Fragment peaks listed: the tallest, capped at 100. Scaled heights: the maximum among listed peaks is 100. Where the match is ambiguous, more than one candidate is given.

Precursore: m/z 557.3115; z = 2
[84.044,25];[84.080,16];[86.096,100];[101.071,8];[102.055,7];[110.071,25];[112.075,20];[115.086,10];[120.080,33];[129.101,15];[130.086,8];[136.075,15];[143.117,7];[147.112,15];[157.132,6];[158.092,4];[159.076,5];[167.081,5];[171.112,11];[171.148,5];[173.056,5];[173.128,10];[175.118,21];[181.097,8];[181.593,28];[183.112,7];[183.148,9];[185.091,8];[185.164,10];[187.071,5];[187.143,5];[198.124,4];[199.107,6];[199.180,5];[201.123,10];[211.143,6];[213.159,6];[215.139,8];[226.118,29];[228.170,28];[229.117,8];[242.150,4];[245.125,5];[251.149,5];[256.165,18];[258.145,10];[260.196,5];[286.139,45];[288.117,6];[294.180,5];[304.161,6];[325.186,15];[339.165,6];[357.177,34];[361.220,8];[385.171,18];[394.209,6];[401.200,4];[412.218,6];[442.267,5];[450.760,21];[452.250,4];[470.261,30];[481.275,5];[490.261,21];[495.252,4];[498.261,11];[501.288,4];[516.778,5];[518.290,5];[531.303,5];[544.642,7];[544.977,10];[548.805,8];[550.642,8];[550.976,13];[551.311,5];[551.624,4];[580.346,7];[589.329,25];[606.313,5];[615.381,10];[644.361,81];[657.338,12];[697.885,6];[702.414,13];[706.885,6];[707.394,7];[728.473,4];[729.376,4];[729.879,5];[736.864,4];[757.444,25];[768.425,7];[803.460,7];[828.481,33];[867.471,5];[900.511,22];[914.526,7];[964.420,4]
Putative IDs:
#1 DGLALPSAELK: confident, 99%
Modified residues: none
Molecular formula: C49H84N12O17
Calculated monoisotopic mass: 1112.6077 Da
Error: +0.6 ppm
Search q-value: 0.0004
Source protein: Collagen alpha-3(VI) chain (COL6A3, P12111)
Neutral mass: 1112.608 Da
Residues whose order the peaks leave open: D1-G2, P6-E9
Marked peaks: y1 (147.112), y2 (260.196), y6 (644.361), y7 (757.444), y8 (828.481), b2 (173.056), b3 (286.139), b4 (357.177), b5 (470.261), y1-H2O (129.101), y1-NH3 (130.086), y4-H2O (442.267), b4-H2O (339.165), b5-H2O (452.250), a3 (258.145), internal-GLA (242.150), internal-SAE (288.117), internal-PSAE (385.171), internal-SAEL (401.200), immonium E-H2O (84.044), immonium K-NH3 (84.080), immonium L/I (86.096), immonium E (102.055)

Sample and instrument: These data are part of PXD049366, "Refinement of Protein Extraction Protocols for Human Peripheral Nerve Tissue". The sample derives from Homo sapiens. Experimental condition: material: sural nerve tissue, fresh frozen; extract: RIPA buffer then 8 M urea, Bullet Blender; dose: 10000 µg tissue. enzyme=trypsin. Acquisition: HCD on Orbitrap Eclipse.